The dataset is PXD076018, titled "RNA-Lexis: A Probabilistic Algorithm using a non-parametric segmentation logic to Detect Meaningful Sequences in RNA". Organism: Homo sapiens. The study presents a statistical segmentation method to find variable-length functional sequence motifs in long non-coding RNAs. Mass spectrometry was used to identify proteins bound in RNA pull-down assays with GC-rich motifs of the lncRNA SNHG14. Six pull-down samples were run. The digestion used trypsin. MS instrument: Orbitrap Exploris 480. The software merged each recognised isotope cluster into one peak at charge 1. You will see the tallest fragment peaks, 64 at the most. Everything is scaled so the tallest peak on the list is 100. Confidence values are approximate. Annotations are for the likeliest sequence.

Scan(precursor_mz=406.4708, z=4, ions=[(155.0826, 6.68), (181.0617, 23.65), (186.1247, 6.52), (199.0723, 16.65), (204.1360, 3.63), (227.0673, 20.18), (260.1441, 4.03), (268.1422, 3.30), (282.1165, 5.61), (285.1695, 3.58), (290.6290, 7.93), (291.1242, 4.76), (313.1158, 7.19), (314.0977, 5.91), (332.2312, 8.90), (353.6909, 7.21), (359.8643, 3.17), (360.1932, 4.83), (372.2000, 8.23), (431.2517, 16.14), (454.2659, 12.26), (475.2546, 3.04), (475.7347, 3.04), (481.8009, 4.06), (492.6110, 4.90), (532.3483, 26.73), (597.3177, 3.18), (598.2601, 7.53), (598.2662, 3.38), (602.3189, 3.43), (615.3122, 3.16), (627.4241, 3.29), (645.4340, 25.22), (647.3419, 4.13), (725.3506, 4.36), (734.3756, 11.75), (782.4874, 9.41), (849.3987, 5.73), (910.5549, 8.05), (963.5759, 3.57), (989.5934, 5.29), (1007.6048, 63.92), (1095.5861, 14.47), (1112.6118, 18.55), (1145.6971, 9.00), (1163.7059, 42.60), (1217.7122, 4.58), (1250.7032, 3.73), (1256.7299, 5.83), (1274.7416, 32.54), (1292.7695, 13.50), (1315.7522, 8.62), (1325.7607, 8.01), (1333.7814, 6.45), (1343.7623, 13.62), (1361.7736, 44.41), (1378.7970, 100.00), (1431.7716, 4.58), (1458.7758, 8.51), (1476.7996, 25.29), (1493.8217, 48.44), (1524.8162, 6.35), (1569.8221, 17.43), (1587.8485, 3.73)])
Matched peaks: 1378.80 y12, 1007.60 y9, 1493.82 y13, 1361.77 y12-NH3, 1163.71 y10, 1274.74 y11-NH3, 532.35 y4, 1476.80 y13-NH3, 645.43 y5, 227.07 b2-H2O, 782.49 y6, 1145.70 y10-H2O, 332.23 y2, 372.20 SQR internal, 910.55 y8, 598.26 b5-H2O, 155.08 PG internal, 186.12 y1-H2O, 314.10 b3-H2O, 989.59 y9-H2O, 204.14 y1, 285.17 QR internal, 627.42 y5-H2O
Peptide candidates:
1. EDSQRPGAHLTVKK[Carbamidomethyl]	about even, 60%
2. EDSQRPGAHLTVK[Carbamidomethyl]K	less likely, 15%
The fragments leave the site open.